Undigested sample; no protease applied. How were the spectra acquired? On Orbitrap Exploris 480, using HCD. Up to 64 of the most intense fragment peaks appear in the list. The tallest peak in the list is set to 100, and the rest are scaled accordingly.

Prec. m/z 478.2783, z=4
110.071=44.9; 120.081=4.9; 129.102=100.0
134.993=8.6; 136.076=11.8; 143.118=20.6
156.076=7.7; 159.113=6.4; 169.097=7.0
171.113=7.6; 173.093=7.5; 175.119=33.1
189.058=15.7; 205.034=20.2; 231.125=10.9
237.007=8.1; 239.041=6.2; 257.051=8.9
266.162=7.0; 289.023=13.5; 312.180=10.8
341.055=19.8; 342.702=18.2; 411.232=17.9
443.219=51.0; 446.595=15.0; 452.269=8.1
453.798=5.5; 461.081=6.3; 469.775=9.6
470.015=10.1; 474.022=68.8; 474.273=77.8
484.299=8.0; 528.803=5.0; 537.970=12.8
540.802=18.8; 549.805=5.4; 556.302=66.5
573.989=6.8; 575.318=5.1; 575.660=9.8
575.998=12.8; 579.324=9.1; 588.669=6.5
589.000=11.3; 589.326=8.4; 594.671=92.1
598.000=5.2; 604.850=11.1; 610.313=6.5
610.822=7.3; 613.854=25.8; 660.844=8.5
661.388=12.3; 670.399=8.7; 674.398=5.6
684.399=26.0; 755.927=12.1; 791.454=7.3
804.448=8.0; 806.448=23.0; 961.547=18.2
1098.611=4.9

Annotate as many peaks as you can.
- H immonium, 110.071
- Y immonium, 136.076
- int. GL-28, 143.118
- b2-17, 169.097
- int. GL, 171.113
- y1, 175.119
- int. KH, 266.162
- y2, 312.180
- y5^2, 342.702
- y6^2, 411.232
- y3, 443.219
- b11^3, 452.269
- precursor-17^4, 474.022
- precursor-17^4 M+1, 474.273
- y12^3, 537.970
- y4, 556.302
- y13^3, 575.660
- y13^3 M+1, 575.998
- y14^3, 594.671
- b10-18^2, 604.850
- b10^2, 613.854
- y10^2, 674.398
- y5, 684.399
- y11^2, 755.927
- b13-17^2, 791.454
- y12^2, 806.448
- b8, 961.547

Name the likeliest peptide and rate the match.
KGLTYLREKHKIMHR
Estimated confidence: 0.99

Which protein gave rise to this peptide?
Dual specificity mitogen-activated protein kinase kinase 1 (MAP2K1, Q02750, Homo sapiens), residues 175 to 189.

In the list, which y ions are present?
y1, y2, y3, y4, y5, y6, y10, y11, y12, y13 and y14.